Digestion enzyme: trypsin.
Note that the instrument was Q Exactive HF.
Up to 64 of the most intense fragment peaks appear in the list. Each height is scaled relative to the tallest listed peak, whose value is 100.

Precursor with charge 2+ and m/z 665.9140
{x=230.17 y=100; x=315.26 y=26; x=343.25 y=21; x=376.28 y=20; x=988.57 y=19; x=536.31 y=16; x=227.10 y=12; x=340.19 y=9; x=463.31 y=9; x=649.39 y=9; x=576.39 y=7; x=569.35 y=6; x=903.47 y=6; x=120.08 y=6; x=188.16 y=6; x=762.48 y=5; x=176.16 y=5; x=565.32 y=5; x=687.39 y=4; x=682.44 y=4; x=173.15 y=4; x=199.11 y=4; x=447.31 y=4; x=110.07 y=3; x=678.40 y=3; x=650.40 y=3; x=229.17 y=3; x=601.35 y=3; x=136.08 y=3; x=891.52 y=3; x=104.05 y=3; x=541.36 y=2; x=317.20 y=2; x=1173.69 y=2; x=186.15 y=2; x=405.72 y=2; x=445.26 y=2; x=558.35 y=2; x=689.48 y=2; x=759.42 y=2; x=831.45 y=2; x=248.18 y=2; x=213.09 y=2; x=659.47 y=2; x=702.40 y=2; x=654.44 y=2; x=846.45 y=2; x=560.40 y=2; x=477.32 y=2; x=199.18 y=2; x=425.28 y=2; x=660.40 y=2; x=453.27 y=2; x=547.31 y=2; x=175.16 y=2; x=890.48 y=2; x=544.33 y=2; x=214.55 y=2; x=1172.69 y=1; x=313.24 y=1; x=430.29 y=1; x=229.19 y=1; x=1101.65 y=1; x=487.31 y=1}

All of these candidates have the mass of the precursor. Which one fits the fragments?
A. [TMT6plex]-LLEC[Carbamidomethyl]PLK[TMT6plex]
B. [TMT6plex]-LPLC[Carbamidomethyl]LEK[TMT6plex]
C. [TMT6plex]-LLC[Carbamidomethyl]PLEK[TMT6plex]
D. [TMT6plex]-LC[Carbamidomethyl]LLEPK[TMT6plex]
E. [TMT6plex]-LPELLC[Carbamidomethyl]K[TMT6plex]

[TMT6plex]-LPELLC[Carbamidomethyl]K[TMT6plex] (E).

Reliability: 0.99
Fragment matches: 230.17 (cleaved tag), 315.26 (a1), 340.19 (int PEL), 343.25 (b1), 376.28 (y1), 453.27 (int PELL), 536.31 (y2), 541.36 (a3), 569.35 (b3), 649.39 (y3), 654.44 (a4), 682.44 (b4), 762.48 (y4), 891.52 (y5), 988.57 (y6)